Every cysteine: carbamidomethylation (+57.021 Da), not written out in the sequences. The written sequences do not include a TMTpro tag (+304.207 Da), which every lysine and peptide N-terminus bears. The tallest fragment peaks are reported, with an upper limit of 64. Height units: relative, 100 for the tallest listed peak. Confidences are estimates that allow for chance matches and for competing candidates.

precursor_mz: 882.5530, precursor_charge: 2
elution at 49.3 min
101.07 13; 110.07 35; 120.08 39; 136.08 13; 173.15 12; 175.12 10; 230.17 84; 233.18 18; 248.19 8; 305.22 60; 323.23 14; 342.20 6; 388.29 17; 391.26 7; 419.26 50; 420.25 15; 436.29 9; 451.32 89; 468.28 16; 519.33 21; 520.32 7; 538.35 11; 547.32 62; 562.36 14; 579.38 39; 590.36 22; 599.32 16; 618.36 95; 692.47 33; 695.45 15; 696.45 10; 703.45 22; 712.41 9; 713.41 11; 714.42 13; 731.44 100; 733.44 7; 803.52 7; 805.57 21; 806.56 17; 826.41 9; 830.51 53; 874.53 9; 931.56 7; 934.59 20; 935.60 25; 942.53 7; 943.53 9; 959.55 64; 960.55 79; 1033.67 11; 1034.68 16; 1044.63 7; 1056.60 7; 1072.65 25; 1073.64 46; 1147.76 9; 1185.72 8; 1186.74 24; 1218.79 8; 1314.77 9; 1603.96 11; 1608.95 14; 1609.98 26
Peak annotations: 451.32 = y1 +K, 579.38 = y2 +Q, 692.47 = y3 +L, 934.59 = y5 +EL, 1033.67 = y6 +V, 419.26 = b1 +N, 547.32 = b2 +Q, 618.36 = b3 +A, 731.44 = b4 +L, 830.51 = b5 +V, 959.55 = b6 +E, 1185.72 = b8 +LL, 562.36 = y2-NH3, 714.42 = b4-NH3, 942.53 = b6-NH3, 391.26 = a1, 519.33 = a2, 590.36 = a3, 703.45 = a4, 931.56 = a6, 342.20 = int(LVE), 101.07 = immonium Q, 305.22 = intact tag
Proposed peptides:
#1 NQALVELLQK (almost certain)
Chemical formula: C67[13C]14H140N16[15N]4O22; Cleavages seen: 9 of 9; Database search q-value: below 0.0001; Measured neutral mass: 1763.091 Da

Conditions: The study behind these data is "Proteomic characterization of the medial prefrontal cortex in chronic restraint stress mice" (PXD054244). The specimen is from Mus musculus. The sample: material: medial prefrontal cortex. The peptides result from digestion with trypsin. Mass spectrometer: Orbitrap Fusion Lumos.